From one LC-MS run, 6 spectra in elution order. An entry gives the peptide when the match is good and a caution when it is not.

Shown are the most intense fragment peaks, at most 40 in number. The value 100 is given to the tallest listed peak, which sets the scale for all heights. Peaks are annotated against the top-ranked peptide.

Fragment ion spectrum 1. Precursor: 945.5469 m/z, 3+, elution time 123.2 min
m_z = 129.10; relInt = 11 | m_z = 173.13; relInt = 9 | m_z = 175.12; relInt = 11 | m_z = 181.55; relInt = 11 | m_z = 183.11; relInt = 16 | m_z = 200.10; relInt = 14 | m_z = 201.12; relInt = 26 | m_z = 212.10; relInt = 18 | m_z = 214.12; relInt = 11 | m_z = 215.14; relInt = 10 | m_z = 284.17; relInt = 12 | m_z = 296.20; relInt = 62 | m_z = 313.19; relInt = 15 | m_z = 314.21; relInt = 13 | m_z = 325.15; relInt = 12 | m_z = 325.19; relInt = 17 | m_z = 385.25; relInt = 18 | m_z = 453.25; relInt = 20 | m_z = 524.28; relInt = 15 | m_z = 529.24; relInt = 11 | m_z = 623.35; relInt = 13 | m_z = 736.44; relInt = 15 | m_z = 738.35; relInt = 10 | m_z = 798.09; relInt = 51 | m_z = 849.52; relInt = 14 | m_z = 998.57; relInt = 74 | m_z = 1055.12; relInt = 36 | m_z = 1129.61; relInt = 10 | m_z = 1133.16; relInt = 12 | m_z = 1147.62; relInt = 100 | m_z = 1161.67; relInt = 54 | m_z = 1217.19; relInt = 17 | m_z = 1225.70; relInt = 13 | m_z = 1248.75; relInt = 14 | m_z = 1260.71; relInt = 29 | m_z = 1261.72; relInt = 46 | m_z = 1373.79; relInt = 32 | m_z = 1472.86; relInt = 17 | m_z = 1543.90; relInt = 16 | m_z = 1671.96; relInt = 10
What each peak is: 284.17 y2; 738.35 y6; 1147.62 y9; 1260.71 y10; 1373.79 y11; 1472.86 y12; 1543.90 y13; 1671.96 y14; 998.57 y17 2+; 1055.12 y18 2+; 1133.16 y20 2+; 1161.67 y21 2+; 1225.70 y22 2+; 201.12 b2; 314.21 b3; 385.25 b4; 129.10 y1-H2O; 1129.61 y9-H2O; 1217.19 y22-NH3 2+; 183.11 b2-H2O; 296.20 b3-H2O; 173.13 a2; 200.10 int AQ; 212.10 int PN; 214.12 int GGV; 215.14 int TI; 313.19 int IAQ; 325.19 int LPN; 453.25 int PNIQ; 524.28 int PNIQA; 623.35 int PNIQAV
Peptide: VTIAQGGVLPNIQAVLLPKK[Propionyl]TESHHK
Posterior probability: 0.55
Alternatives: VTIAQGGVLPNIQAVLLPK[Propionyl]KTESHHK - 0.30

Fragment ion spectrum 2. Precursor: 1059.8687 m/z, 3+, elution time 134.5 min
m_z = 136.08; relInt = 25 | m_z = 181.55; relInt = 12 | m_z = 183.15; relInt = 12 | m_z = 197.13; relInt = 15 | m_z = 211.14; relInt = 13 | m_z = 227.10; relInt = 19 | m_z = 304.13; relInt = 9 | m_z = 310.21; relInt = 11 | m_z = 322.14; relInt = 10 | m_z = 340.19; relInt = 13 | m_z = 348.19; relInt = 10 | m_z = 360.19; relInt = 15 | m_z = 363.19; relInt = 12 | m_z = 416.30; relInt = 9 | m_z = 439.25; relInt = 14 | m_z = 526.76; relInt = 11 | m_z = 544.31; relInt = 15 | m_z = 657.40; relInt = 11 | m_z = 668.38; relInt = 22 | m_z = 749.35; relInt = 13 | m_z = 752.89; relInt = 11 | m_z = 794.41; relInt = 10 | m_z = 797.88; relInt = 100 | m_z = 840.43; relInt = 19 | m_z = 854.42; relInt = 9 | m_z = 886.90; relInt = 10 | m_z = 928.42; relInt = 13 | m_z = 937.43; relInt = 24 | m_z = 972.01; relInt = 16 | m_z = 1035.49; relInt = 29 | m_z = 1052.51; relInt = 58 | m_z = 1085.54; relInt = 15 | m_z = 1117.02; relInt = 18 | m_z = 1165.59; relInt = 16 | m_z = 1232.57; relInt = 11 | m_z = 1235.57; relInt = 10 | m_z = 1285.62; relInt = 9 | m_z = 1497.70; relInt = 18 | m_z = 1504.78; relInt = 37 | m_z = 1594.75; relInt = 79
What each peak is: 416.30 y3; 668.38 y5; 840.43 y7; 1052.51 y9; 526.76 y9 2+; 1165.59 y10; 1504.78 y13; 752.89 y13 2+; 972.01 y17 2+; 322.14 b3; 1235.57 b11; 1035.49 y9-NH3; 304.13 b3-H2O; 310.21 int IVP; 340.19 int PEI; 439.25 int PIVE; 136.08 imm. Y
Peptide: YASIC[Carbamidomethyl]QQN[Deamidated]GIVPIVEPEILPDGDHDLKR
Posterior probability: 0.85
Alternatives: -

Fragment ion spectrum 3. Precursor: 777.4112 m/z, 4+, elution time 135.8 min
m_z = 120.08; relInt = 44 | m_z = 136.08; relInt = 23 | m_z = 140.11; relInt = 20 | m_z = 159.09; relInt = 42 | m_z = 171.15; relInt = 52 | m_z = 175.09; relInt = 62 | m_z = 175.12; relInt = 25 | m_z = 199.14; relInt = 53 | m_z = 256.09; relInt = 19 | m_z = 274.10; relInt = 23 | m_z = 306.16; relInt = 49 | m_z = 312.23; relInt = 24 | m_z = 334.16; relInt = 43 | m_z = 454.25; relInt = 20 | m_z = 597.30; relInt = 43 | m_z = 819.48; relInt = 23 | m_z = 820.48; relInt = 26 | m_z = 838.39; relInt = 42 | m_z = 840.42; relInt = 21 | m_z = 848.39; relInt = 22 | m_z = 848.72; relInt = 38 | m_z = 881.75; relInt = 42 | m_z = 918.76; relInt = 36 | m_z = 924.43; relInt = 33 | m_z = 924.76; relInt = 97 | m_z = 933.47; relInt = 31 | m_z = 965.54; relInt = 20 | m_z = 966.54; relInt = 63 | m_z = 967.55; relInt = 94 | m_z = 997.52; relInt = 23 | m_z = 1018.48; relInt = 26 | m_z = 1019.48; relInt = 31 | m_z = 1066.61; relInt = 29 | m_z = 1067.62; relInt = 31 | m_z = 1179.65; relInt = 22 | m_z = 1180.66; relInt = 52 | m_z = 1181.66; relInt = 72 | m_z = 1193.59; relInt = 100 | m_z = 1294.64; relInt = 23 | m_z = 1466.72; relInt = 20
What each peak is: 840.42 y7; 1193.59 y10; 597.30 y10 2+; 1294.64 y11; 1466.72 y13; 933.47 y17 2+; 199.14 b2; 312.23 b3; 171.15 a2; 454.25 int PVWA; 136.08 imm. Y; 159.09 imm. W
Peptide: VVLAYEPVWAIGTGK[Propionyl]TATPQQAQEVHEK
Posterior probability: 0.30
Alternatives: -

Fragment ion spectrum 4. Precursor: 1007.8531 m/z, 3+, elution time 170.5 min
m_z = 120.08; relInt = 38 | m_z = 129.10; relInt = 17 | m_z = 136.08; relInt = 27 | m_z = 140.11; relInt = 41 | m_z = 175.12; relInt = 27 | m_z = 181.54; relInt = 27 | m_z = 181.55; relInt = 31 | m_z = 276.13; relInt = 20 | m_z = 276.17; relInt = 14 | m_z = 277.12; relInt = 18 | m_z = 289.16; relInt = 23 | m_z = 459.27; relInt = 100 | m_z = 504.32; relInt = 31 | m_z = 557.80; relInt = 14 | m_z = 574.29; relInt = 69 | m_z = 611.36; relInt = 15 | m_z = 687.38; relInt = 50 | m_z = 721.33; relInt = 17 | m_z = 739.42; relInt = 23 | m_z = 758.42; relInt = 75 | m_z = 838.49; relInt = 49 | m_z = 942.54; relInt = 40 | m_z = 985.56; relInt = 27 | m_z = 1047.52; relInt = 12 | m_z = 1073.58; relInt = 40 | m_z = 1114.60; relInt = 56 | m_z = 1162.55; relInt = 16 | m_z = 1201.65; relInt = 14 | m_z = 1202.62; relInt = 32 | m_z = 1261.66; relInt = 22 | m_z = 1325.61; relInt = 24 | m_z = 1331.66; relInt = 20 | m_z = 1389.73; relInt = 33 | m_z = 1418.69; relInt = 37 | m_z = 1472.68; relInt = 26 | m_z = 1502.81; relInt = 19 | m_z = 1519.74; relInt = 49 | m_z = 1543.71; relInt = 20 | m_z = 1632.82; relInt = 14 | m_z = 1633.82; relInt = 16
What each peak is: 175.12 y1; 289.16 y2; 459.27 y4; 574.29 y5; 687.38 y6; 758.42 y7; 942.54 y8; 1073.58 y9; 1202.62 y10; 1331.66 y11; 1418.69 y12; 1519.74 y13; 1632.82 y14; 611.36 b5; 739.42 b6; 838.49 b7; 985.56 b8; 1114.60 b9; 557.80 b9 2+; 1261.66 b10; 1389.73 b11; 1502.81 b12; 276.13 int FQ; 277.12 int FE; 120.08 imm. F; 1633.82 y14 isotope
Peptide: IRQNVQVFEFQLTSEEMK[Propionyl]AIDGLNR
Posterior probability: 0.90
Alternatives: -

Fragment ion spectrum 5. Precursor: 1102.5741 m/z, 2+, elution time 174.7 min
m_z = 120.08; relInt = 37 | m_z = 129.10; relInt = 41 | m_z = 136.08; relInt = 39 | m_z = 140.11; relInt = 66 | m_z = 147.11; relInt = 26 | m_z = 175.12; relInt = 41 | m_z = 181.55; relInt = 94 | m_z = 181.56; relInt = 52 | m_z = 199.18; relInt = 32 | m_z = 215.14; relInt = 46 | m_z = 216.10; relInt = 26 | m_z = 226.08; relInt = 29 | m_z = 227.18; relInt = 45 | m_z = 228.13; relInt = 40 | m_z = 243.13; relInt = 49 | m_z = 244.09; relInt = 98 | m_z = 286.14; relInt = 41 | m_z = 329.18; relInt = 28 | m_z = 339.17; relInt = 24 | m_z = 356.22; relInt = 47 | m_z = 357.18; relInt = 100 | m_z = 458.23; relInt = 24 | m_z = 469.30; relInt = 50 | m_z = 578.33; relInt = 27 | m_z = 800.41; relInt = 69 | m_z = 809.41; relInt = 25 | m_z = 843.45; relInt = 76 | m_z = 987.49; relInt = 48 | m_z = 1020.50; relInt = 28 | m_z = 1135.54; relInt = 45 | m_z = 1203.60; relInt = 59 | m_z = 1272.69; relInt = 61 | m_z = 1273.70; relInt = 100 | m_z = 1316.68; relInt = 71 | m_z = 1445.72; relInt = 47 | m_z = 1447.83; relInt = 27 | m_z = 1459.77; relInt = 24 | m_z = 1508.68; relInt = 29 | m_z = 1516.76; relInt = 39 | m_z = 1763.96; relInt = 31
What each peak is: 286.14 b3; 1203.60 b11; 1316.68 b12; 1445.72 b13; 1516.76 b14; 809.41 b15 2+; 987.49 b18 2+; 800.41 b15-H2O 2+; 129.10 a2; 216.10 int SGA; 329.18 int TIN; 339.17 int INE-H2O; 357.18 int INE; 458.23 int TINE; 120.08 imm. F
Peptide: VGEFSGANKEK[Propionyl]LEATINELV
Posterior probability: 0.40
Alternatives: -

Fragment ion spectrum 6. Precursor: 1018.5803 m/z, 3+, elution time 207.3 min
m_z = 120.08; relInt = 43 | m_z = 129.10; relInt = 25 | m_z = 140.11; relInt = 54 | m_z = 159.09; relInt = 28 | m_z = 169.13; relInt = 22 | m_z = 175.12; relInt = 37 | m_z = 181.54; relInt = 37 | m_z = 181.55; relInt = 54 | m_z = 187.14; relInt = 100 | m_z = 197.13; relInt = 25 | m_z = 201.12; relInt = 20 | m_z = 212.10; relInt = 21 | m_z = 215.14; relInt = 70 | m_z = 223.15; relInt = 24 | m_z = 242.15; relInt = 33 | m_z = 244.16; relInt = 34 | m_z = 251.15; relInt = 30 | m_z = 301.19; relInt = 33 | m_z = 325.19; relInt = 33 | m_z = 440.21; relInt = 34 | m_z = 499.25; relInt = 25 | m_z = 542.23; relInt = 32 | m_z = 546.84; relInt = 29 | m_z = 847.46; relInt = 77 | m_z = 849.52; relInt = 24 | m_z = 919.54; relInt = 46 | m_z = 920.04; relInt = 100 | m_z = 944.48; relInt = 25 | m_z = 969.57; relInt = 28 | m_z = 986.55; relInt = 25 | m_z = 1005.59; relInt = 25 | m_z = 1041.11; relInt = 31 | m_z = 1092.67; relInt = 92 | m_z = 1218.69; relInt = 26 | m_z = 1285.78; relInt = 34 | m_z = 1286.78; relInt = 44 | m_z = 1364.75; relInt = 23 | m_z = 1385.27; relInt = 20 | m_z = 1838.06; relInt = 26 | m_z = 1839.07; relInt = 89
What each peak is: 175.12 y1; 1286.78 y11; 1839.07 y16; 920.04 y16 2+; 969.57 y17 2+; 215.14 b2; 197.13 b2-H2O; 187.14 a2; 242.15 int GAL; 325.19 int PVQ; 440.21 int PVQD; 120.08 imm. F
Peptide: TIIGSFNGALAAVPVQDLGSTVIK[Carbamidomethyl]EVLKR
Posterior probability: 0.20
Alternatives: TIIGSFNGALAAVPVQDLGSTVIKEVLK[Carbamidomethyl]R - 0.15

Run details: Species in the dataset: Escherichia coli and Homo sapiens. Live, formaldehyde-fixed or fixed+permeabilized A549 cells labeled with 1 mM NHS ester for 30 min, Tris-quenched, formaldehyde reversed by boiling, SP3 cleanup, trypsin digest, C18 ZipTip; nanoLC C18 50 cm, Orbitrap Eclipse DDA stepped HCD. Recorded for this sample: strain: A549; material: cells; treatment: no fixation; dose: 1 mM labeling reagent; time: 30 min labeling; medium: Ham's F-12K with 10% FBS. The digestion used trypsin. Fragmentation by HCD; spectra measured on Orbitrap Eclipse.